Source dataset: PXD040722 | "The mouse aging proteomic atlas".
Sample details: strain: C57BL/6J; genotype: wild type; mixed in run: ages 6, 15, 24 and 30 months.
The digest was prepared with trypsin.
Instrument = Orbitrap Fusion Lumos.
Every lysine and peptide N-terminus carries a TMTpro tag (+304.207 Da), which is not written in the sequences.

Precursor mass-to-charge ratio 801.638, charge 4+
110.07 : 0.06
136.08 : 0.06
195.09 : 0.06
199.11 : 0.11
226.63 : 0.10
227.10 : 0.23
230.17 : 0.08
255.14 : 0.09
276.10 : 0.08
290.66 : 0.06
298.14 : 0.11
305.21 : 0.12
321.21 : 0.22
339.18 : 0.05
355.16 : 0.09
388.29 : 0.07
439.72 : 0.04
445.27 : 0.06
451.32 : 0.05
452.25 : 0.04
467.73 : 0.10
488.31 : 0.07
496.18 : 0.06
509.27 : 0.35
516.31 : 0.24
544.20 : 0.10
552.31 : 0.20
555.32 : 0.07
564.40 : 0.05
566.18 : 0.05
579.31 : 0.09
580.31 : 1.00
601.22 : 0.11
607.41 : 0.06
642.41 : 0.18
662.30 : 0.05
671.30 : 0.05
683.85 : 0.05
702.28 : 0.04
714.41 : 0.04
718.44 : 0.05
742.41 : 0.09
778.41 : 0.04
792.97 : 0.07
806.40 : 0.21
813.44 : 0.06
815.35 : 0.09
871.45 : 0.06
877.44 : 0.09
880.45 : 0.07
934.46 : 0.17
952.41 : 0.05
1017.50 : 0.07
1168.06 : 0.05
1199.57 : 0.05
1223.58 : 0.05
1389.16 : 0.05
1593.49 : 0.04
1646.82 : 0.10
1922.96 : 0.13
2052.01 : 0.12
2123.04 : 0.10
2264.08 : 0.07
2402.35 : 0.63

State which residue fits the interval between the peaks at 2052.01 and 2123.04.
Measured gap 71.03 versus residue mass 71.04: a match to alanine (A).

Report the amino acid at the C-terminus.
Serine, S.

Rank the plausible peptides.
M(ox)GAPEAGM(ox)AEYLFDKHTLGHGDES (0.99)

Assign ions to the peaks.
110.07 is H immonium, 136.08 is Y immonium, 195.09 is int GH, 199.11 is int PE-CO, 227.10 is int PE, 276.10 is int AGM(ox), 298.14 is int APE, 305.21 is whole tag, 355.16 is int GAPE, 445.27 is b2-CH4SO, 452.25 is b1, 509.27 is b2, 516.31 is b3-CH4SO, 544.20 is y5, 552.31 is a3, 580.31 is b3, 601.22 is y6, 683.85 is y10-H2O^2, 742.41 is b5-CH4SO, 778.41 is a5, 806.40 is b5, 813.44 is b6-CH4SO, 815.35 is y8, 871.45 is y13-H2O^2, 877.44 is b6, 880.45 is y13^2, 934.46 is b7, 952.41 is y9, 1017.50 is y15-H2O^2, 1199.57 is y19^2, 1646.82 is y12, 1922.96 is y14, 2052.01 is y15, 2123.04 is y16

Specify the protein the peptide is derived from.
Ferritin heavy chain (Fth1, P09528), residues 159 to 182.

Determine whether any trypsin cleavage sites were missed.
Cleavage did not occur after K15; the total is 1.

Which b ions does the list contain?
b1, b2, b3, b5, b6 and b7.